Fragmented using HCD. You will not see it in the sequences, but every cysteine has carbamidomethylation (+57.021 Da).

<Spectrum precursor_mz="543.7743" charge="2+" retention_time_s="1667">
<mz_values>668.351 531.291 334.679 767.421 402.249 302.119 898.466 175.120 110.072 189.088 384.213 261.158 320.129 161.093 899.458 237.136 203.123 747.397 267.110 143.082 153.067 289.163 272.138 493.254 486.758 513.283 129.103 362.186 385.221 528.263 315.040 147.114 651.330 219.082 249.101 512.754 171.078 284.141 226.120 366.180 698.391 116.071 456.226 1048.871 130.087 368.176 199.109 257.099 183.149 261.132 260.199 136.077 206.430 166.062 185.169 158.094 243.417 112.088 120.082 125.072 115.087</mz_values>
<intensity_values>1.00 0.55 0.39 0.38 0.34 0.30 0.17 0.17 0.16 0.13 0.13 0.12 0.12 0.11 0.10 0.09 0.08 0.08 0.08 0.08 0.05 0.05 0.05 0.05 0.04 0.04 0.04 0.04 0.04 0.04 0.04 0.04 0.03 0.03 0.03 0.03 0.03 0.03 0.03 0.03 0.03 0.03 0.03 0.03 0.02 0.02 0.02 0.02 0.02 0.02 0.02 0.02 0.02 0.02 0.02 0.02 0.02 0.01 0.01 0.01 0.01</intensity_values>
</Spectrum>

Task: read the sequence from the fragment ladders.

The neutral mass is 1085.534 Da for the 2+ precursor at m/z 543.7743.

Here is the y series, read from the C-terminus and starting from water plus a proton (19.018):
y1 175.120: +156.102 = R
y2 289.163: +114.043 = N
y3 402.249: +113.086 = L/I
y4 531.291: +129.042 = E
y5 668.351: +137.060 = H
y6 767.421: +99.070 = V
y7 898.466: +131.045 = M
Final y -> MH+: 188.08 = a gap, perhaps G + M, or S + T

From the N-terminus, the b series, with one proton (1.007) as its origin:
b2 189.088: +188.081 = a gap, perhaps G + M, or S + T
b3 320.129: +131.041 = M

Reading, N- to C-terminus: [188.081 Da]MVHELNR (unresolved stretches are given as masses). Mass does not tell L from I, so L stands for either.

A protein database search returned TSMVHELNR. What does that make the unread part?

188.081 = TS (calculated 188.080)
Its calculated mass is 1085.529 Da, and the precursor gives 1085.534.

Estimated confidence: very high, 99%
Interpreted peaks:
  668.351 y5
  531.291 y4
  334.679 y5^2+
  767.421 y6
  402.249 y3
  302.119 b3-H2O
  898.466 y7
  175.120 y1
  110.072 immonium H
  189.088 b2
  384.213 y6^2+
  320.129 b3
  161.093 a2
  237.136 int. VH
  267.110 int. HE
  289.163 y2
  272.138 y2-NH3
  493.254 y8^2+
  513.283 y4-H2O
  385.221 y3-NH3
  651.330 y5-NH3
  219.082 int. SM
  249.101 int. HE-H2O
  171.078 b2-H2O
  366.180 int. VHE
  368.176 int. MVH
  158.094 y1-NH3
  112.088 immonium R-NH3